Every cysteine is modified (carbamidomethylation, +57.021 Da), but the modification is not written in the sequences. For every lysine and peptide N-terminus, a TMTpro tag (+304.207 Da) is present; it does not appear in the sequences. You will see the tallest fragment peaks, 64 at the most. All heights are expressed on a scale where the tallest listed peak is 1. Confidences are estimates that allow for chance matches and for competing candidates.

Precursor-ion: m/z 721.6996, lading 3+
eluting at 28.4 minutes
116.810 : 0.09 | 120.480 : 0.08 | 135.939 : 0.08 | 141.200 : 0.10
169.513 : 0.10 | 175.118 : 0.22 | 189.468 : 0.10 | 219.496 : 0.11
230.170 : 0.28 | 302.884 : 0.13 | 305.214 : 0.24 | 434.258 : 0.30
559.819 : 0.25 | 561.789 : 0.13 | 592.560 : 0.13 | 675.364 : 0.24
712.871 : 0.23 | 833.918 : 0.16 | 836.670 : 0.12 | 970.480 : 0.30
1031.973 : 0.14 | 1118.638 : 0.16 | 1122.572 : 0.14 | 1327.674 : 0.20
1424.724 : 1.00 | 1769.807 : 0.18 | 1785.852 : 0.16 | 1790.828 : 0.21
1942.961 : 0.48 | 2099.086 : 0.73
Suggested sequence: EM(+15.99)ASPSSESNESKR (probable, 90%)
PTMs: oxidation on M2
Molecular formula: C75[13C]14H149N21[15N]4O34S
Theoretical neutral mass: 2162.0771 Da
Precursor mass error: -0.0 ppm
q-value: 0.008
Protein: SEC23-interacting protein (Sec23ip, Q6NZC7)
Taxon: Mus musculus
Neutral mass: 2162.077 Da
Marked peaks:
116.810 : 0.09 [?] | 120.480 : 0.08 [?] | 135.939 : 0.08 [?] | 141.200 : 0.10 [?]
169.513 : 0.10 [?] | 175.118 : 0.22 [y1] | 189.468 : 0.10 [?] | 219.496 : 0.11 [?]
230.170 : 0.28 [?] | 302.884 : 0.13 [?] | 305.214 : 0.24 [cleaved tag] | 434.258 : 0.30 [b1]
559.819 : 0.25 [?] | 561.789 : 0.13 [?] | 592.560 : 0.13 [?] | 675.364 : 0.24 [b4-CH4SO]
712.871 : 0.23 [y10(2+)] | 833.918 : 0.16 [?] | 836.670 : 0.12 [?] | 970.480 : 0.30 [?]
1031.973 : 0.14 [?] | 1118.638 : 0.16 [?] | 1122.572 : 0.14 [?] | 1327.674 : 0.20 [y9]
1424.724 : 1.00 [y10] | 1769.807 : 0.18 [?] | 1785.852 : 0.16 [?] | 1790.828 : 0.21 [?]
1942.961 : 0.48 [?] | 2099.086 : 0.73 [?]

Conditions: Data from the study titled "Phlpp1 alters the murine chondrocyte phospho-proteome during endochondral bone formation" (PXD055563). Sample source (organism): Mus musculus. Experimental condition: material: chondrocytes; extract: total protein (unenriched); fraction: 04. The sample was digested using trypsin. The measurements were made on Orbitrap Fusion Lumos.